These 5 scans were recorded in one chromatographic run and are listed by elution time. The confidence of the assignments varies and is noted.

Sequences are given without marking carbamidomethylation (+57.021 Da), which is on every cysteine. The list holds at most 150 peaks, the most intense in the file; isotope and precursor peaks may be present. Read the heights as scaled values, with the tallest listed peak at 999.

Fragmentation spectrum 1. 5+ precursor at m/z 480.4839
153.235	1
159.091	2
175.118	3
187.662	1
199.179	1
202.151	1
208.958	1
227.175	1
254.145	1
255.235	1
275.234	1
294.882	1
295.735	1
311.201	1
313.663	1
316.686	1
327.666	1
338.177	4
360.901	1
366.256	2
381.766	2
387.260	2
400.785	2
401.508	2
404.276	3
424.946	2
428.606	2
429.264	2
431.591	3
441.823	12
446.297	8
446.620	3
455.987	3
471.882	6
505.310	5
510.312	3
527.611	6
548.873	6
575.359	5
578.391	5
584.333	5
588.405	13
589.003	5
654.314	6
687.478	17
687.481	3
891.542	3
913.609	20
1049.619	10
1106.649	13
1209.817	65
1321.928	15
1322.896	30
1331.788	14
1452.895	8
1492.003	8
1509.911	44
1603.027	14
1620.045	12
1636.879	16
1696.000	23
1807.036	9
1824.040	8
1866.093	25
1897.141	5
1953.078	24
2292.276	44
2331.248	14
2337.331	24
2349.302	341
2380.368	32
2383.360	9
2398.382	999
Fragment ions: -
Peptide call: no reliable match

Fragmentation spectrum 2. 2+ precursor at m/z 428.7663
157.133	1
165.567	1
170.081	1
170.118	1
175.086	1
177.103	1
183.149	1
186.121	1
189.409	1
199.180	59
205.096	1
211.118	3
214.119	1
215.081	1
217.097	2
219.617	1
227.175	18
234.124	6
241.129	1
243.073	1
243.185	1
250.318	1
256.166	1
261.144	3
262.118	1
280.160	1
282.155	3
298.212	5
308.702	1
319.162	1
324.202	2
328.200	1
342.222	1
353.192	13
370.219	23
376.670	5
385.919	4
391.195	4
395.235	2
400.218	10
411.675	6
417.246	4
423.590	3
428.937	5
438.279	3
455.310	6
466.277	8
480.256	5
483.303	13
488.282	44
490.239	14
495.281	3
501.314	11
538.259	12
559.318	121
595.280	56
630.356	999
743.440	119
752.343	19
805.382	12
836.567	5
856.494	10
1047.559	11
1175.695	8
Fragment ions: 199.18 -> a(2), 227.18 -> b(2), 280.16 -> y(5)++, 298.21 -> b(3), 559.32 -> y(5), 630.36 -> y(6), 743.44 -> y(7)
Peptide call: LLAGINQK
Certainty: leaning

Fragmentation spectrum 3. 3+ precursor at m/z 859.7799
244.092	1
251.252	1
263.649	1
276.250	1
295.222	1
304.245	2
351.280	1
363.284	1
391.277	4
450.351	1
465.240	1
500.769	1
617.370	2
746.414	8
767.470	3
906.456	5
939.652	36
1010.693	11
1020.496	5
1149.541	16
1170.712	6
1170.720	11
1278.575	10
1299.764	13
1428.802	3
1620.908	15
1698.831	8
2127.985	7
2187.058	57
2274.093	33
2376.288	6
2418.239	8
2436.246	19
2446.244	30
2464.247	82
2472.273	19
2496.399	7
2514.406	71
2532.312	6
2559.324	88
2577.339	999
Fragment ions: -
Peptide call: none found

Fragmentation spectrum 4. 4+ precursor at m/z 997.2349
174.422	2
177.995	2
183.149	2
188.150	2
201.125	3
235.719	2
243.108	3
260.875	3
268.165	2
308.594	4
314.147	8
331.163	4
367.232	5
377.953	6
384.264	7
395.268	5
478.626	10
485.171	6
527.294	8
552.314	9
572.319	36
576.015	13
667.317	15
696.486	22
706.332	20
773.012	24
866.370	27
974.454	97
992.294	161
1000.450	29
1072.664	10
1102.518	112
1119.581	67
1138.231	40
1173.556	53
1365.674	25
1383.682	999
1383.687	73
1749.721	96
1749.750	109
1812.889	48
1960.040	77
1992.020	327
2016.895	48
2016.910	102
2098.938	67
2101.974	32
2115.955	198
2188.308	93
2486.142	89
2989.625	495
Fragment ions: 243.11 -> b(2), 268.17 -> PLG internal, 314.15 -> b(3), 367.23 -> PLGV internal, 572.32 -> y(5), 866.37 -> b(18)-H2O++, 974.45 -> y(9), 1000.45 -> b(10)-NH3, 1102.52 -> y(10), 1173.56 -> y(11), 1365.67 -> y(13)-H2O, 1383.69 -> y(13), 1749.75 -> b(18), 2016.91 -> b(21), 2098.94 -> b(22)-NH3, 2115.96 -> b(22), 2486.14 -> b(26)-H2O
Peptide call: QNAPSTPHSPPGM[Oxidation]SGSEAPLGVISSTVPLAQGSEEPVSNR
Certainty: tentative

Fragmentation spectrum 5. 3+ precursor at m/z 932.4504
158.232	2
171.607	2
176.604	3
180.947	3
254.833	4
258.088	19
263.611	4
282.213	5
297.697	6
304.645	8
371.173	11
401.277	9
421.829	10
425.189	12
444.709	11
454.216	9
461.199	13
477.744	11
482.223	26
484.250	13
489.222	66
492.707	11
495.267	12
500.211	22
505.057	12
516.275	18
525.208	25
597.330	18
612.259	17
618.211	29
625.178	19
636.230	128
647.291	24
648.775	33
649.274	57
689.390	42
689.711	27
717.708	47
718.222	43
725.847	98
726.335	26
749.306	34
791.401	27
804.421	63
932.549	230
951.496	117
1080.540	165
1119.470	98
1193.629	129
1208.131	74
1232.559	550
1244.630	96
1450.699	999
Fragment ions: 258.09 -> PC internal, 371.17 -> IPC internal, 484.25 -> IQQN internal, 618.21 -> b(5)-H2O, 636.23 -> b(5), 689.39 -> y(7), 725.85 -> y(13)++, 749.31 -> b(6), 804.42 -> y(8), 951.50 -> y(9), 1080.54 -> y(10), 1119.47 -> b(9), 1193.63 -> y(11), 1232.56 -> b(10), 1450.70 -> y(13)
Peptide call: [Gln->pyro-Glu]-QVDYM[Oxidation]IQQNLIPCIEFDTVGAVSR
Certainty: fairly confident
Calculated monoisotopic mass: 2794.3306 Da
Precursor mass error: -0.4 ppm
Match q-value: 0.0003

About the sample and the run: Source organism: Physcomitrium patens. Peptides were produced with trypsin as the protease. Instrument used: LTQ Orbitrap Velos.